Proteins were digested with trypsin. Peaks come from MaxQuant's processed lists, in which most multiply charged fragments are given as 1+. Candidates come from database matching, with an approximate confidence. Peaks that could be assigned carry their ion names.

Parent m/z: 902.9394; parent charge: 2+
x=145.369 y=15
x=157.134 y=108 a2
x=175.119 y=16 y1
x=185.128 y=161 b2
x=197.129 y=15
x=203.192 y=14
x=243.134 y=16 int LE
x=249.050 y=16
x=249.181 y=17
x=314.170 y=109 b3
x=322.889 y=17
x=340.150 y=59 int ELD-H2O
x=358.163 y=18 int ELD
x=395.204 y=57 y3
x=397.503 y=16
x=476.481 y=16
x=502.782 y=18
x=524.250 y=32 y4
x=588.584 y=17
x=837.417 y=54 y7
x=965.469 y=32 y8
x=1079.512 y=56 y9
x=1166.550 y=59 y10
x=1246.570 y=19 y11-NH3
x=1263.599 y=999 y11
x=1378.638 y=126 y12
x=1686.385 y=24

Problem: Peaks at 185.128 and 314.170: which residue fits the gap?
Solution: A gap of 129.042 fits glutamate (E), residue mass 129.043.

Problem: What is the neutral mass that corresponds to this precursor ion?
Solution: By the relation M = (m/z − 1.00728) × 2, M is 1803.864 Da.

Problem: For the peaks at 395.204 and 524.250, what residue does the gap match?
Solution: The observed gap, 129.046, agrees with the residue mass of glutamate (E), 129.043.

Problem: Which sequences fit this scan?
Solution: ALELDPSNQEALEGYR [0.99]

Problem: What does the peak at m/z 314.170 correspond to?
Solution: m/z 314.170 is assigned as b3, that is, the first 3 residues (ALE), charge 1+.

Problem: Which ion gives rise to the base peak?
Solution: Peak at m/z 1263.599, assigned y11: the last 11 residues (PSNQEALEGYR), charge 1+.